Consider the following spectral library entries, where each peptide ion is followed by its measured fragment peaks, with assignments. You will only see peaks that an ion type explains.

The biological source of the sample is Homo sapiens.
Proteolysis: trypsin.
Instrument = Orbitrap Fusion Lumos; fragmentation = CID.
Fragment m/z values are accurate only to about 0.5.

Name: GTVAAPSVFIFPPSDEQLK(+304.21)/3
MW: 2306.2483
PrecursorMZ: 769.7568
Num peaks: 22
400.16 2 b5
451.26 5 y1
452.18 1 y1 iso1
472.29 3 b10^2
545.63 2 b11^2
564.27 2 y2
609.44 100 y8^2
665.30 5 b8-H2O
666.31 2 b8-H2O iso1
683.08 33 y9^2
813.12 10 y11^2
830.21 5 b9
831.27 3 b9 iso1
943.44 10 b10
944.46 4 b10 iso1
989.93 2 y15^2
1025.77 6 y16^2
1072.49 2 b11-H2O
1090.50 20 b11
1091.56 15 b11 iso1
1217.57 6 y8
1218.59 2 y8 iso1
Assignment confidence: 99%